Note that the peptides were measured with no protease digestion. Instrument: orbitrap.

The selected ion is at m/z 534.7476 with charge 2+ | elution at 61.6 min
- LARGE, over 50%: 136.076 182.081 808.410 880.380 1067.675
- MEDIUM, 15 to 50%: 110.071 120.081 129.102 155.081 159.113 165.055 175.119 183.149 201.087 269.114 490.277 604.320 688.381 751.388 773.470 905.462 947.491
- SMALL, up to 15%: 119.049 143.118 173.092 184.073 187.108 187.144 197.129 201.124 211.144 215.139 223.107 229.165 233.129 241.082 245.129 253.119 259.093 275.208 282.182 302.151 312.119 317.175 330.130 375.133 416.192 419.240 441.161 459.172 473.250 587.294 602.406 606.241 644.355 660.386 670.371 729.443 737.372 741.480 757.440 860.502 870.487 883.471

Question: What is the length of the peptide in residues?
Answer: 9 residues in total.

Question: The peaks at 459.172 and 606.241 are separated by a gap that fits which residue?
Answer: Between the peaks lies a gap of 147.069, matching phenylalanine (F), for which the residue mass is 147.068.

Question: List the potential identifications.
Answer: EEAEFPIAY (almost certain, 99%)

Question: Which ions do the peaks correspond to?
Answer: y1 at 182.081, y2 at 253.119, b2 at 259.093, b3 at 330.130, b4 at 459.172, b5 at 606.241, b2-H2O at 241.082, b3-H2O at 312.119, b4-H2O at 441.161, internal PIA at 282.182, immonium F at 120.081, immonium Y at 136.076